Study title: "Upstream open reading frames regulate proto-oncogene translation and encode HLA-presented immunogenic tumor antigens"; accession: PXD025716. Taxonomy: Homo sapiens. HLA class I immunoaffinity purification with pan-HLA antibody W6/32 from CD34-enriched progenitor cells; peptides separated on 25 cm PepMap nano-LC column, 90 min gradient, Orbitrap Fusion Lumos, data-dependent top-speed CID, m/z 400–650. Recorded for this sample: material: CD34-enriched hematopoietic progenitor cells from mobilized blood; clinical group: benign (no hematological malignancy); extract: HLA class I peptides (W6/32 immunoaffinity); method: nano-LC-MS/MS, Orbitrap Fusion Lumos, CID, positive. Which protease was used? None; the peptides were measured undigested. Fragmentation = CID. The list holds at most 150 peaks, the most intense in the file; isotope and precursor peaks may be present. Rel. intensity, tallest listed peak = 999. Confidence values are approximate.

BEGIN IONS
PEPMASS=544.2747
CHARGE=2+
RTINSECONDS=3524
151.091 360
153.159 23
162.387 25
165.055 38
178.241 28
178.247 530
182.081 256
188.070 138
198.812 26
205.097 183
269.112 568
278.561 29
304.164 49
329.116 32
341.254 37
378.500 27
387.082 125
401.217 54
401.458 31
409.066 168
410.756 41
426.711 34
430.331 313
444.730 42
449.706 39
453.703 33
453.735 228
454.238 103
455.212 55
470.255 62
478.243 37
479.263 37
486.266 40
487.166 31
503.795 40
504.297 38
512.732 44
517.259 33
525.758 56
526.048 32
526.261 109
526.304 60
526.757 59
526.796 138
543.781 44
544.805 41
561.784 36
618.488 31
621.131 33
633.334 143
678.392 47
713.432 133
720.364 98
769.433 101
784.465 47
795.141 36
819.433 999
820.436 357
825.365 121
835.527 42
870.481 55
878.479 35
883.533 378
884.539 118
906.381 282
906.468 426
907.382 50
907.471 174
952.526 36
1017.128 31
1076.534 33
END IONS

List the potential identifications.
RSLEFSVSY [high, 99%]

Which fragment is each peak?
b7 = 819.433, y2 = 269.112, b8 = 906.468, b7 iso1 = 820.436, y1 = 182.081, b8++ = 453.735, b8 iso1 = 907.471, b5 = 633.334, b8++ iso1 = 454.238, b6 = 720.364, y4 = 455.212, b7-H2O++ = 401.217, b8-H2O++ = 444.730, b4 = 486.266

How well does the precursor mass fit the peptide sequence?
We calculate m/z 544.2746, so the error is +0.3 ppm.